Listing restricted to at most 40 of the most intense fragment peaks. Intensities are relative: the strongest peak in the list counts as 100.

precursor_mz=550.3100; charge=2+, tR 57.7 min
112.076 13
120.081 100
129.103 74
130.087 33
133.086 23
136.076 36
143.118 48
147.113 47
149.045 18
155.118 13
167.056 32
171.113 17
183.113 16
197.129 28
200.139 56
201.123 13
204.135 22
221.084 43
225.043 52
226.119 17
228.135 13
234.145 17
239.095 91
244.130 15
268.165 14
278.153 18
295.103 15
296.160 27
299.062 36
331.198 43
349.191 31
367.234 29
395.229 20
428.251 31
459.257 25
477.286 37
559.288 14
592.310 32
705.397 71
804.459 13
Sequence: [Gln->pyro-Glu]-QLAVLDKAMK
Posterior probability: 90%
Chemical formula: C49H86N12O14S | Calculated monoisotopic mass: 1098.6107 Da | Precursor error: -4.8 ppm | Protein: Vitamin K-dependent protein S (PROS1, P07225) | Protein positions: 603-612 | Protein's organism: Homo sapiens | Order not fixed by the main ion series: Q1-A3
Peak identities:
y1 +K	147.113
y2 +M	278.153
y3 +A	349.191
y4 +K	477.286
y5 +D	592.310
y6 +L	705.397
y7 +V	804.459
b3 +[Gln->pyro-Glu]-QLA	296.160
b4 +V	395.229
y1-H2O	129.103
y1-NH3	130.087
a2	197.129
a3	268.165
a4	367.234
int(LDKA)	428.251

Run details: The sample derives from Homo sapiens. Recorded for this sample: material: PBMC culture supernatant; treatment: inflammatory stimulation plus dexamethasone; method: Q Exactive LC-MS/MS. The proteins underwent trypsin digestion. Ions fragmented via HCD.